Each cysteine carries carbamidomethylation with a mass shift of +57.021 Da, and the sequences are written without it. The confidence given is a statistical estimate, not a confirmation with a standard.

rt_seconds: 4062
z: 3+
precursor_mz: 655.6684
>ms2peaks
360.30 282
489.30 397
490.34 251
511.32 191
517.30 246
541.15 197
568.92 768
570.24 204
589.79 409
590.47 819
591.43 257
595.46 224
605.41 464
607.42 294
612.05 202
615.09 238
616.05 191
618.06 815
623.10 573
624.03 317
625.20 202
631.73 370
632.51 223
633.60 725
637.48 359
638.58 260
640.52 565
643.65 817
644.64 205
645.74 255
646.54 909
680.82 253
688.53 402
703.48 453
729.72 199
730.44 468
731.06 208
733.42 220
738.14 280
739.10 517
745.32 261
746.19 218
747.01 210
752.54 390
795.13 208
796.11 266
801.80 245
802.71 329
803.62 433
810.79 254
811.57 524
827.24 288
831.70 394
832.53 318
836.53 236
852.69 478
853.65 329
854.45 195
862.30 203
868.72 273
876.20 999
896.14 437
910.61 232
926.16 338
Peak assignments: y3 +GQR = 360.30, y4 +E = 489.30, y6 +IT = 703.48, y9^2 +TFE = 541.15, y14^2 = 811.57, y15^2 +E = 876.20, b12^2 = 688.53, b13^2 +T = 739.10, b14^2 +E = 803.62, b16^2 +GQ = 896.14, y5 or y10^2 = 590.47
Interpretation: TLEEGQKVTFEITEGQR
Confidence in the match: 0.99
Other candidates: nothing close
Mods: none | Molecular formula: C84H137N23O31 | Backbone bonds with an ion: 8 of 16 | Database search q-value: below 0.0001 | From protein: Cold shock protein CspA (cspB, A0A0H3KB01) | Protein's organism: Staphylococcus aureus | Observed mass: 1963.983 Da | Stretches of unproven order: T1-L2, E4-V8, T9-E11, G15-Q16

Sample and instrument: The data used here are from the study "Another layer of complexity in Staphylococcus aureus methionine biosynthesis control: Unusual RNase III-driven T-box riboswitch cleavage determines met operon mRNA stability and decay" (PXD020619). Source organism: Staphylococcus aureus subsp. aureus str. Newman. Conditions of this sample: strain: Newman; material: cells; medium: chemically defined medium without methionine; treatment: methionine addition after methionine deprivation; dose: 10 mM methionine; time: 60 min after methionine addition; method: Orbitrap Elite, label-free. Cleaved with trypsin. How were the ions fragmented? By CID. Fragments were measured at unit resolution, so match them within 0.5 m/z.